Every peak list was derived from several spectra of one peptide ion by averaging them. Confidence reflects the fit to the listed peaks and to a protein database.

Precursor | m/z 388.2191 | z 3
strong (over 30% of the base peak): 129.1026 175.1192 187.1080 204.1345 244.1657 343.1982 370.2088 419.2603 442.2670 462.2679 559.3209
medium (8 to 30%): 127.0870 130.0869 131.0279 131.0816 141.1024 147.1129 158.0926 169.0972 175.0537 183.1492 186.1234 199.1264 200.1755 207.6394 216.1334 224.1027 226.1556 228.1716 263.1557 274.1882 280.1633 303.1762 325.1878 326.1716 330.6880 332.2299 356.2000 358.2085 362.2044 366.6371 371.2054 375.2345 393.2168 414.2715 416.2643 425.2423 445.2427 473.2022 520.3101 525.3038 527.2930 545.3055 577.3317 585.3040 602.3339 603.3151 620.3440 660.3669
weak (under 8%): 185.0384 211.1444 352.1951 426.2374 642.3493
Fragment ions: y1 +K (147.11), y2 +G (204.13), y3 +K (332.23), y4 +S (419.26), b2 +KV (228.17), b3 +D (343.20), b4 +V (442.27), y1-H2O (129.10), y1-NH3 (130.09), y2-H2O (186.12), y2-NH3 (187.11), y5-H2O (545.31), y6-NH3 (603.32), y7-H2O^2+ (352.20), b2-NH3 (211.14), b3-H2O (325.19), b3-NH3 (326.17), b4-NH3 (425.24), b5-H2O (525.30), b5-H2O^2+ (263.16), a2 (200.18), a4 (414.27)
Proposed sequence: KVDVTGT(+43.01)SKGK [very high, 99%]
Modifications: carbamylation on T7
Molecular formula: C48H87N15O18
Calculated mass: 1161.6354 Da
Explained intensity: 44%
Protein: Large ribosomal subunit protein uL3 (rplC, P60438)
Location: 106-116
Stretches of unproven order: K1-V2, T5-T7

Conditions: The sample originates from Escherichia coli. Dissociation method: HCD.